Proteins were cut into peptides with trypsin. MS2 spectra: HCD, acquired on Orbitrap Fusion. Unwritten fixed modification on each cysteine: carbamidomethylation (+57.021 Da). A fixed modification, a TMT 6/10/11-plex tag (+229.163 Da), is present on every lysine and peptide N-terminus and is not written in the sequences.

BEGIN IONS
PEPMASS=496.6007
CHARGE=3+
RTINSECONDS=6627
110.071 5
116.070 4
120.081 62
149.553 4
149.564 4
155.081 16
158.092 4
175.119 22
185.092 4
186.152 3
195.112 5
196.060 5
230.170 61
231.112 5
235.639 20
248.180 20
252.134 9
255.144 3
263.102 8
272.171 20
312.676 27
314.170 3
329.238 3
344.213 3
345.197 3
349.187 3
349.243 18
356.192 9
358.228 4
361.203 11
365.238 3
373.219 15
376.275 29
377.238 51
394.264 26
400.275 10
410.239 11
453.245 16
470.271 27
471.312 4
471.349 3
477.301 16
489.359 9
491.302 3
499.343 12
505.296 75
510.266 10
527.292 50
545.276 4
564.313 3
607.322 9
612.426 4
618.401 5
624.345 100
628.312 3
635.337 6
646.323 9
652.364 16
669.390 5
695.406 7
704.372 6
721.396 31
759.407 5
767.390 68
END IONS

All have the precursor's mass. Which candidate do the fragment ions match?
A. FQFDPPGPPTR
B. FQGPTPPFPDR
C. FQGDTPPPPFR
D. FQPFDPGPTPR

Answer: A

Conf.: 98%
Assigned peaks: 624.345 is y6, 505.296 is b2, 767.390 is b4, 120.081 is F immonium, 230.170 is tag ion, 377.238 is b1, 527.292 is y5, 721.396 is y7, 470.271 is y4, 312.676 is y6 2+, 175.119 is y1, 235.639 is y4 2+, 349.243 is a1, 453.245 is y4-NH3, 652.364 is b3, 155.081 is PG internal, 477.301 is a2, 373.219 is y3, 361.203 is y7 2+, 510.266 is y5-NH3, 252.134 is PPG internal, 607.322 is y6-NH3, 356.192 is y3-NH3, 263.102 is FD internal, 704.372 is y7-NH3, 635.337 is b3-NH3, 195.112 is PP internal, 158.092 is y1-NH3, 349.187 is PPGP internal, 255.144 is y5-H2O 2+